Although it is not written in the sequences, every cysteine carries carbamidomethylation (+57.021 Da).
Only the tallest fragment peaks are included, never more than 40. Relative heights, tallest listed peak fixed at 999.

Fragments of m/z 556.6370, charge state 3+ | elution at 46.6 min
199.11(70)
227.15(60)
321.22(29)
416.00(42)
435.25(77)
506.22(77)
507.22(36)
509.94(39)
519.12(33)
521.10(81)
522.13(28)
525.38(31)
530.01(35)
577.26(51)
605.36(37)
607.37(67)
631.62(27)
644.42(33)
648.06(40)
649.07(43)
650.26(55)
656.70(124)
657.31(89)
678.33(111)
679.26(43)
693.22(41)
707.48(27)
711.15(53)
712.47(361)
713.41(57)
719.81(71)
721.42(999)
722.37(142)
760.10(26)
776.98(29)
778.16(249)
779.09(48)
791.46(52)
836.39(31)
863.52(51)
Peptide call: ILEVNHVNVEGATHK[Label:13C(6)15N(2)] (prob. 99%)
Formula: C66[13C]6H118N20[15N]2O23
Explained intensity: 64%
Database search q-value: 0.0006
Protein match: Sorting nexin-27 (SNX27, Q96L92)
Position in protein: 101-115
Species: Homo sapiens
Neutral mass: 1666.889 Da
Order not fixed by the main ion series: N5-V7, N8-V9, G11-K15
Annotated peaks:
a2 199.11
b2 227.15
b9^2+ 509.94
y5 521.10
y5 M+1 522.13
y11^2+ 607.37
y6 650.26
y12^2+ 656.70
a6 678.33
y13-18^2+ 712.47
y13^2+ 721.42
y14^2+ 778.16
y8 863.52

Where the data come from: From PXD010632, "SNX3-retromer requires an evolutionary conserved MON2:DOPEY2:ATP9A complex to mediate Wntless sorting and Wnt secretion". The origin of the sample is Homo sapiens. Sample conditions: strain: RPE-1; material: cell lysate; extract: GFP nanotrap immunoprecipitation; silac channels: GFP (light), GFP-SNX3 (medium), GFP-SNX12 (heavy). The digest was prepared with trypsin. MS instrument: LTQ Orbitrap Velos | fragmentation: CID. MS2 resolution: low (0.5 m/z tolerance).